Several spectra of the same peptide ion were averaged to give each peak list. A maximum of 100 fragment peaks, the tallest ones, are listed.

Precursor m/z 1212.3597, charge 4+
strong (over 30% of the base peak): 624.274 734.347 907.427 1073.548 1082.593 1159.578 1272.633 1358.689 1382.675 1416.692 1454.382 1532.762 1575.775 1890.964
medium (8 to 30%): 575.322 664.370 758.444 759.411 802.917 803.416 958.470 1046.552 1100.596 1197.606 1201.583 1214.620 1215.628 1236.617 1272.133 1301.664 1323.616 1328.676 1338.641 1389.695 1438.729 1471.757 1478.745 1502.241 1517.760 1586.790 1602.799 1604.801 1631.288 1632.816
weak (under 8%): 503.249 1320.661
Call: LQEHFTVHQVANLSPQTVEQN[+0.9840]AAIFAEAEGLLGSN[+0.9840]ENVNAALLEK (confidence 0.50)
Labelled peaks:
y7 758.444
b13++ 759.411
b14++ 802.917
b14++ iso1 803.416
y10-H2O 1082.593
y10 1100.596
y11-H2O 1197.606
b21++ 1201.583
y24-NH3++ 1214.620
y11 1215.628
y25-NH3++ 1272.133
b23++ 1272.633
b24-NH3++ 1320.661
b13 1517.760
b14-H2O 1586.790
b29++ 1602.799
b14 1604.801
b30++ 1631.288

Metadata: The sample material stems from Escherichia coli. Ions fragmented via HCD.